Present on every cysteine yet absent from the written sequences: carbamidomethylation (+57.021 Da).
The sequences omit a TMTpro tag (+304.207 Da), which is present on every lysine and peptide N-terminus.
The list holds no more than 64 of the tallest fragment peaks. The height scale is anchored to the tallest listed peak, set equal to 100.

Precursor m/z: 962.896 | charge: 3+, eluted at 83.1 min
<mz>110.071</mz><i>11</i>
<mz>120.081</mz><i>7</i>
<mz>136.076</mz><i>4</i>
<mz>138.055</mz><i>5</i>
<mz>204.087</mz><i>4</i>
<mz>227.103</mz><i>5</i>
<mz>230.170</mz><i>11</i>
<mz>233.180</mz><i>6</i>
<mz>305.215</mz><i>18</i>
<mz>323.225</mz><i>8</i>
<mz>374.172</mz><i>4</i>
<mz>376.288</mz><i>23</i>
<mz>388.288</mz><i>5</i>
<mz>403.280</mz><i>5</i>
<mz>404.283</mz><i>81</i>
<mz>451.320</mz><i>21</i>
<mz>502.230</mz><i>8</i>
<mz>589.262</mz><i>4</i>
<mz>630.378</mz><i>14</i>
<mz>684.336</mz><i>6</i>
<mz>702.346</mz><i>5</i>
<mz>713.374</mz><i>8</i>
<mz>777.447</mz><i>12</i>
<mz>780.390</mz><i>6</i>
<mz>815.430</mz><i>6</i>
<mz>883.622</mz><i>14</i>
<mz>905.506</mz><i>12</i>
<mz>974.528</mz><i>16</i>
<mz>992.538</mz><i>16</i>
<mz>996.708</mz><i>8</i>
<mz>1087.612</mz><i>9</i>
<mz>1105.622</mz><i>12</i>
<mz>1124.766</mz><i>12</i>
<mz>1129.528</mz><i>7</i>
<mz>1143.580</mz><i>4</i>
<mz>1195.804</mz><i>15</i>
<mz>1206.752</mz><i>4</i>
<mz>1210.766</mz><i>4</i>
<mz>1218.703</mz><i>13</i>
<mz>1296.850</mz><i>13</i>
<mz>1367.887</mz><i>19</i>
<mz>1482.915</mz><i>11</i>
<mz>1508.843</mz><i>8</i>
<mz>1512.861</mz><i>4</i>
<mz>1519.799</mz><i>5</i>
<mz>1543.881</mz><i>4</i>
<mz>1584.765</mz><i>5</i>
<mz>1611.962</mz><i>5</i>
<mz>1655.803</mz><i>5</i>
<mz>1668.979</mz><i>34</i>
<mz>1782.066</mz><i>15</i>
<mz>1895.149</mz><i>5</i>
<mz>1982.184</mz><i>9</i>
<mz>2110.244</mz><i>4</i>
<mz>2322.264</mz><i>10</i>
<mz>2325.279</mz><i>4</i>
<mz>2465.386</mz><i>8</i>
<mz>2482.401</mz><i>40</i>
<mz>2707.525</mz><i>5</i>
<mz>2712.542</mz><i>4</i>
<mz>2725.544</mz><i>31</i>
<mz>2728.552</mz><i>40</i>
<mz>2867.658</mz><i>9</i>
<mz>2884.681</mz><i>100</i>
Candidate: VPEFQSLIGEDATAQLKK
Est. probability: 0.99
Formula: C112[13C]21H219N25[15N]6O38; Monoisotopic mass: 2885.6684 Da; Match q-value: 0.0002; From protein: Mannose-6-phosphate isomerase (Mpi, Q68FX1); Taxon: Rattus norvegicus; Measured neutral mass: 2885.666 Da; Order not fixed by the main ion series: P2-E3
Fragment ions: imm(F) = 120.08, internal PE = 227.10, cleaved tag = 305.22, internal PEF = 374.17, a1 = 376.29, b1 = 404.28, y1 = 451.32, internal PEFQ = 502.23, internal PEFQS = 589.26, b3 = 630.38, internal PEFQSL = 702.35, b4 = 777.45, y2 = 883.62, b5 = 905.51, b6-H2O = 974.53, b6 = 992.54, y3 = 996.71, b7-H2O = 1087.61, b7 = 1105.62, y4 = 1124.77, y5 = 1195.80, b8 = 1218.70, y6 = 1296.85, y7 = 1367.89, y8 = 1482.92, b11 = 1519.80, y9 = 1611.96, y10 = 1668.98, y11 = 1782.07, y12 = 1895.15, y13 = 1982.18, y14 = 2110.24, y17-H2O = 2465.39

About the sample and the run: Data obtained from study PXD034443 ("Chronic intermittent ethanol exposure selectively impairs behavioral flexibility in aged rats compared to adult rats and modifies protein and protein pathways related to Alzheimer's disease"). Sample: Rattus norvegicus. Conditions of this sample: material: hippocampus; time: aged (70 weeks old at start); tmt mix: ethanol gavage and water gavage rats; fraction: 9. Protein cleavage by trypsin. Data were collected on Q Exactive HF.